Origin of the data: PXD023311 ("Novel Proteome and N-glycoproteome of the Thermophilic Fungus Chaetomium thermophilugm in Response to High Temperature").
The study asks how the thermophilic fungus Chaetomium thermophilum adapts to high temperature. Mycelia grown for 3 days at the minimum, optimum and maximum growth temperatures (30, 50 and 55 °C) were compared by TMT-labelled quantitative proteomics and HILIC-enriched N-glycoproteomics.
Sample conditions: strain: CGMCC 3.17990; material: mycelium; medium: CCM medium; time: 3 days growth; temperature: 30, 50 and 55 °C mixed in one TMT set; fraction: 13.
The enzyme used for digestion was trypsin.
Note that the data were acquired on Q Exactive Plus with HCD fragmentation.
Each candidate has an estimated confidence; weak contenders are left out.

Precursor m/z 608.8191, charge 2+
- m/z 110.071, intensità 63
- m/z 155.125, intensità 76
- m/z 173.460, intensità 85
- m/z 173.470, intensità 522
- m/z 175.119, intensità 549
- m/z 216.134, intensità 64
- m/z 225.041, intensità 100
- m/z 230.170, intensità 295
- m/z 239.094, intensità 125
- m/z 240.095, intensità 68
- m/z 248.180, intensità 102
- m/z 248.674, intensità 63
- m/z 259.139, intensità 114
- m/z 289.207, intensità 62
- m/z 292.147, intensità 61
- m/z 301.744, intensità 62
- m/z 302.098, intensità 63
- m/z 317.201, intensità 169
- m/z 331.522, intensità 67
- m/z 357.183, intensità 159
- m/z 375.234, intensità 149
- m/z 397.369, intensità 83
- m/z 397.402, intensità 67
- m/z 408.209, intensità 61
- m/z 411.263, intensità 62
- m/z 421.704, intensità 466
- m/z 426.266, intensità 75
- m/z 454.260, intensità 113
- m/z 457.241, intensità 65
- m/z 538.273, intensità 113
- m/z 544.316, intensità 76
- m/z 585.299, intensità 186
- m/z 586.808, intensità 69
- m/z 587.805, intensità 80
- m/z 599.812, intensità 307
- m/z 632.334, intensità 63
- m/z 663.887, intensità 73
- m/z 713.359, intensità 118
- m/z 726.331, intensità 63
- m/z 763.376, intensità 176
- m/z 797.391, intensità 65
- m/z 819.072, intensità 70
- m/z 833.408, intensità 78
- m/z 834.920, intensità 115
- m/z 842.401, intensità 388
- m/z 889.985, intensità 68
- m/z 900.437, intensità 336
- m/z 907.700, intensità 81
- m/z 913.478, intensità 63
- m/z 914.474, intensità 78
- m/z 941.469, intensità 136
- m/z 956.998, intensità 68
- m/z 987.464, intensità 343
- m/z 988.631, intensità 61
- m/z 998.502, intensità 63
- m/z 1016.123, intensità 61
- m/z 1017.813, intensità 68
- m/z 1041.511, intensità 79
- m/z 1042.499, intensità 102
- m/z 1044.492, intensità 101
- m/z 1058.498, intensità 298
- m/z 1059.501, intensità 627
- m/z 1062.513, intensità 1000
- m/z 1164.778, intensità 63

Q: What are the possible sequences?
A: (tmt)-SHMQEVTR [99%]

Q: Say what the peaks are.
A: 110.071 [immonium H], 175.119 [y1], 230.170 [intact tag], 259.139 [y2-NH3], 289.207 [a1], 317.201 [b1], 357.183 [b4++], 375.234 [y3], 421.704 [b5++], 426.266 [a2], 454.260 [b2], 585.299 [b3], 599.812 [p-H2O++], 632.334 [y5], 713.359 [b4], 763.376 [y6], 842.401 [b5], 900.437 [y7], 913.478 [a6], 941.469 [b6]

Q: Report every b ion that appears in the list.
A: b1, b2, b3, b4, b5 and b6.

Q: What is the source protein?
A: tRNA-dihydrouridine(47) synthase [NAD(P)(+)] (CTHT_0058200, G0SCR9, Chaetomium thermophilum), residues 190 to 197.

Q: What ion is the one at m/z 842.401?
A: The ion observed at m/z 842.401 is b5. It represents the first 5 residues (SHMQE), charge 1+.

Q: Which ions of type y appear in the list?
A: y1, y3, y5, y6 and y7.